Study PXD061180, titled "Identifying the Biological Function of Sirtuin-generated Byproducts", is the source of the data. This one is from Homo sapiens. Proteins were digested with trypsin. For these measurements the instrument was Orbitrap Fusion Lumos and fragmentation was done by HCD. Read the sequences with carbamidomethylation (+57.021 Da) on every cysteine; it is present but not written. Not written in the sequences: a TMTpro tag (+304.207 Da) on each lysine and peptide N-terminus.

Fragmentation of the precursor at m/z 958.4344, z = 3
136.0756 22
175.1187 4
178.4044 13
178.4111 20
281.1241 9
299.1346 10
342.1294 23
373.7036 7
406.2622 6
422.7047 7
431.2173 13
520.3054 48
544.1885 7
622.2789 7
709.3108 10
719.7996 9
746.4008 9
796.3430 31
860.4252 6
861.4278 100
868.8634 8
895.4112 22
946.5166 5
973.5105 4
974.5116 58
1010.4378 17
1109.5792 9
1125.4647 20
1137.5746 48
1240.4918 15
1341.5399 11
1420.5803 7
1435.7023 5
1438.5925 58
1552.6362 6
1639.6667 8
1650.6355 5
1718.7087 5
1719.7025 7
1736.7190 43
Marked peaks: b5 = 861.4278, y14 = 1438.5925, b6 = 974.5116, b2 = 520.3054, b7 = 1137.5746, y17 = 1736.7190, y8 = 796.3430, internal PED = 342.1294, y9 = 895.4112, immonium Y = 136.0756, y11 = 1125.4647, y10 = 1010.4378, y12 = 1240.4918, y13 = 1341.5399, y7 = 709.3108, internal PSN = 299.1346, internal PSN-H2O = 281.1241, b4 = 746.4008, a7 = 1109.5792, y14²⁺ = 719.7996, y16 = 1639.6667, y17²⁺ = 868.8634, y14-H2O = 1420.5803, y6 = 622.2789, y17-NH3 = 1719.7025, internal PTDDD = 544.1885, y15 = 1552.6362, b1 = 406.2622, y17-H2O = 1718.7087, b10 = 1435.7023, a6 = 946.5166, y1 = 175.1187
Shortlist:
* TNPEDIYPSNPTDDDVSSGSSSER: 99%
Chemical formula: C111[13C]7H182N30[15N]2O51; Monoisotopic mass: 2872.2807 Da; Precursor error: +0.2 ppm; Intensity explained: 90%; Backbone bonds with an ion: 18 of 23; Taxon: Homo sapiens